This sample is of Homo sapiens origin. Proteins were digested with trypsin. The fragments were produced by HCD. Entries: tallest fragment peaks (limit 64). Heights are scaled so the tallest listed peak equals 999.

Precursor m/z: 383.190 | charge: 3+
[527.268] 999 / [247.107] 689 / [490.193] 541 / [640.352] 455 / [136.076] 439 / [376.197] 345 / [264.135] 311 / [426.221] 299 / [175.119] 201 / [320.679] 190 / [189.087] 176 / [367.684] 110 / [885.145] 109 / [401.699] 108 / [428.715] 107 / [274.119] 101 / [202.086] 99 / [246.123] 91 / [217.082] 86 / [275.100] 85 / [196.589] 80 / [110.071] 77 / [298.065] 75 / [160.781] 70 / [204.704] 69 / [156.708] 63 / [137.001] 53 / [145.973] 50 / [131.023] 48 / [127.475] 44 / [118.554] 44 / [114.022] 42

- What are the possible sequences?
  - QYSEITNHR, 90%

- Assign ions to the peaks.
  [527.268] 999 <y4> / [247.107] 689 <none> / [490.193] 541 <b4-18> / [640.352] 455 <y5> / [136.076] 439 <Imm-Y> / [376.197] 345 <y6-18^2> / [264.135] 311 <y4^2> / [426.221] 299 <y3> / [175.119] 201 <y1> / [320.679] 190 <y5^2> / [189.087] 176 <int(SE-28)> / [367.684] 110 <none> / [885.145] 109 <none> / [401.699] 108 <none> / [428.715] 107 <y7^2> / [274.119] 101 <b2-18> / [202.086] 99 <none> / [246.123] 91 <none> / [217.082] 86 <int(SE)> / [275.100] 85 <b2-17> / [196.589] 80 <none> / [110.071] 77 <Imm-H> / [298.065] 75 <none> / [160.781] 70 <none> / [204.704] 69 <none> / [156.708] 63 <none> / [137.001] 53 <none> / [145.973] 50 <none> / [131.023] 48 <none> / [127.475] 44 <none> / [118.554] 44 <none> / [114.022] 42 <none>